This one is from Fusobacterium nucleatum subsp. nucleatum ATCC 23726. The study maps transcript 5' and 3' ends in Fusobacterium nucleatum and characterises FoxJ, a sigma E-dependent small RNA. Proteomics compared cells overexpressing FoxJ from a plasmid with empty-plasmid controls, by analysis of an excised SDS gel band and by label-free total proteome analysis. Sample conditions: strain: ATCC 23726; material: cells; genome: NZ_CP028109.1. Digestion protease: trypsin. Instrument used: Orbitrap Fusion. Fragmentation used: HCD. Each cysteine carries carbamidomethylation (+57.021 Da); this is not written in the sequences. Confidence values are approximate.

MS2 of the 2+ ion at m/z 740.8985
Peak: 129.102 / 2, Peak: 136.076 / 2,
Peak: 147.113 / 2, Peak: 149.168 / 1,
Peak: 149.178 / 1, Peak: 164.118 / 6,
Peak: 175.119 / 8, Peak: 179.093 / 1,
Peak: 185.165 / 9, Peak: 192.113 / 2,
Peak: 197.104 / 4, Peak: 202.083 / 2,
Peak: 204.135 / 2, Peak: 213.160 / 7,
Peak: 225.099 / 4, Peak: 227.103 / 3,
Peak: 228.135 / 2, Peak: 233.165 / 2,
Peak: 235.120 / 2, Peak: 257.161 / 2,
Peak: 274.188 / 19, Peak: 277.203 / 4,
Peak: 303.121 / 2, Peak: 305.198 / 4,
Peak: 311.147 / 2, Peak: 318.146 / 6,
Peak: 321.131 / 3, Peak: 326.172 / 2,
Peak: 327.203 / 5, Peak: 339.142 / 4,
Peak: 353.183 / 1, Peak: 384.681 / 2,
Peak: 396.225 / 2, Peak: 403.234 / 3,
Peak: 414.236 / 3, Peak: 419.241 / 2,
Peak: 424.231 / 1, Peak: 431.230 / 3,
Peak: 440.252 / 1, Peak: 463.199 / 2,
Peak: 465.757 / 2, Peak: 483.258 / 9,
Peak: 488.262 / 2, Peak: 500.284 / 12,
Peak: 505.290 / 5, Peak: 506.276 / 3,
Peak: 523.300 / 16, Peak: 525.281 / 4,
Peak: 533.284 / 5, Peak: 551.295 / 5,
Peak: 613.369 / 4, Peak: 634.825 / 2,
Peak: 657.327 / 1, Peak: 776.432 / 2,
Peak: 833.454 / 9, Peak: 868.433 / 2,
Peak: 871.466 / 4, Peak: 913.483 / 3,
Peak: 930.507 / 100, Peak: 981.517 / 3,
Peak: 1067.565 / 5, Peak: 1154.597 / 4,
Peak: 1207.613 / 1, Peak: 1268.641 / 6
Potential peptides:
1) VINSHPGYIPEVR	secure, 99%
Elemental formula: C67H105N19O19
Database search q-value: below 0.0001
Protein match: phosphoribosylglycinamide formyltransferase 1 (purN, D5RFG8)
Location: 106-118
Taxon: Fusobacterium nucleatum
Observed mass: 1479.782 Da
Order not fixed by the main ion series: V1-I2
Labelled peaks:
mz,ion
930.507,y(8)
274.188,y(2)
523.300,a(5)
500.284,y(4)
185.165,a(2)
833.454,y(7)
483.258,y(4)-NH3
175.119,y(1)
213.160,b(2)
318.146,int(PGY)
1268.641,y(11)
1067.565,y(9)
327.203,b(3)
551.295,b(5)
533.284,b(5)-H2O
525.281,y(9)-H2O(2+)
197.104,int(SH-CO)
1154.597,y(10)
225.099,int(SH)
613.369,y(5)
339.142,int(NSH)
403.234,y(3)
414.236,b(4)
321.131,int(NSH-H2O)
981.517,b(9)
227.103,int(PE)
913.483,y(8)-NH3
431.230,int(PGYI)
396.225,b(4)-H2O
235.120,int(HP)
776.432,y(6)
868.433,b(8)
326.172,int(PEV)
202.083,int(NS)
257.161,y(2)-NH3
228.135,int(IN)
465.757,y(8)(2+)
634.825,y(11)(2+)
136.076,imm(Y)
657.327,int(PGYIPE)
1207.613,b(11)